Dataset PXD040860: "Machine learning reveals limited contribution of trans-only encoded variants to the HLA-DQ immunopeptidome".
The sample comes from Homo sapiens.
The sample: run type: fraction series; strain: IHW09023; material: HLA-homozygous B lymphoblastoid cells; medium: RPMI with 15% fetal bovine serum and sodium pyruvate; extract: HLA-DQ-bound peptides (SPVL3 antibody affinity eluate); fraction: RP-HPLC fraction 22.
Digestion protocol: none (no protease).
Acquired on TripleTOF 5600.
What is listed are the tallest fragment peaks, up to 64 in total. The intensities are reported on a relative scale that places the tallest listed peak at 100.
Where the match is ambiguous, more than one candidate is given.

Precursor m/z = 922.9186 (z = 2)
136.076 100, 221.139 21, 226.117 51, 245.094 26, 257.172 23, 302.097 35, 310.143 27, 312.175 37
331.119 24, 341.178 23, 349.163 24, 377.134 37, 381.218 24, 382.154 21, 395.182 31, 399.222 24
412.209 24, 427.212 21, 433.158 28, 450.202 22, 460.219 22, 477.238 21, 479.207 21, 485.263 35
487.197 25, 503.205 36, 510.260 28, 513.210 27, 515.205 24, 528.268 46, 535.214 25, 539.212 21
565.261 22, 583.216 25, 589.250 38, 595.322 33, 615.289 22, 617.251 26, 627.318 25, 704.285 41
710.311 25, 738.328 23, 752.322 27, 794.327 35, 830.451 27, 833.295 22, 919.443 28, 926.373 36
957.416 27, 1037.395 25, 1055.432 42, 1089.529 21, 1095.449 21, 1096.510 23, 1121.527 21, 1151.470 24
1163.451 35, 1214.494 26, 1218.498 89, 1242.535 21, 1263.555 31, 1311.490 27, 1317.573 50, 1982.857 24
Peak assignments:
  710.311 y6
  926.373 y8
  1055.432 y9
  1218.498 y10
  1317.573 y11
  399.222 b4
  528.268 b5
  627.318 b6
  919.443 b8
  1037.395 y9-H2O
  381.218 b4-H2O
  510.260 b5-H2O
  302.097 int EDG
  136.076 Y immonium
Suggested sequence: TPISEVYESEKDEDGF, 90%
Molecular formula: C80H117N17O33
Mass error: +12.3 ppm
Matched intensity: 30%
Bonds covered: 6 of 15
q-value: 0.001
Measured neutral mass: 1843.823 Da